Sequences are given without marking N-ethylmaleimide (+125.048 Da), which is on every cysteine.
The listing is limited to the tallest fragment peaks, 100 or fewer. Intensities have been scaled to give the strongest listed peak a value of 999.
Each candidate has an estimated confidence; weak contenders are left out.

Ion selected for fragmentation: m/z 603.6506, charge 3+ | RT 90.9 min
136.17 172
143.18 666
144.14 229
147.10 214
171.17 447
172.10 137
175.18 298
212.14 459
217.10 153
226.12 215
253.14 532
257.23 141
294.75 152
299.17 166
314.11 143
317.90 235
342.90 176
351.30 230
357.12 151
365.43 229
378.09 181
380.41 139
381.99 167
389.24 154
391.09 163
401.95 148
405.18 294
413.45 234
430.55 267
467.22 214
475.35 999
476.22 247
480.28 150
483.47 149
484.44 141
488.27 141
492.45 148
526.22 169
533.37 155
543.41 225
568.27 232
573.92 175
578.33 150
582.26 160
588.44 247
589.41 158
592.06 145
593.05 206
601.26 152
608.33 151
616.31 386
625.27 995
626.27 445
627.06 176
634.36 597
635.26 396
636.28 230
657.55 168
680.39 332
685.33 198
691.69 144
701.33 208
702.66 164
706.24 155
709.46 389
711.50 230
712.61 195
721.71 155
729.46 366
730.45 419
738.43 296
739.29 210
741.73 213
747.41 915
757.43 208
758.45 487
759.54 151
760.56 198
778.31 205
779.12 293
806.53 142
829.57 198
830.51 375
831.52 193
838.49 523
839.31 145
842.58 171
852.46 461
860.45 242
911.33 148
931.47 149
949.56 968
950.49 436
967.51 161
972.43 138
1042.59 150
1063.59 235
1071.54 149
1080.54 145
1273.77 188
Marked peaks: 147.10 y1, 405.18 y4, 568.27 y5, 625.27 y6, 738.43 y7, 852.46 y8, 949.56 y9, 475.35 y9(2+), 1080.54 y10, 616.31 b5, 729.46 b6, 365.43 b6(2+), 860.45 b7, 1071.54 b9, 593.05 b10(2+), 608.33 y6-NH3, 136.17 immonium Y, 626.27 y6 M+1, 950.49 y9 M+1
Proposed sequence: [Acetyl]-FKGQILMPNIGYGSNK
Confidence in the match: good
Alternatives: none in contention
Molecular formula: C82H129N21O23S
Calculated monoisotopic mass: 1807.9291 Da
Mass error: +0.5 ppm
Explained intensity: 28%
Observed mass: 1807.930 Da
Residues the ladder does not order: F1-I5, G13-N15

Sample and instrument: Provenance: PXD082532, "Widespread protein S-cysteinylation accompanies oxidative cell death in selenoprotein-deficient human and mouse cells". The study covers Homo sapiens and Mus musculus. The proteins were cleaved with trypsin. Instrument = Orbitrap Fusion Lumos; fragmentation = HCD. The fragment scans are low resolution (about ±0.5 m/z).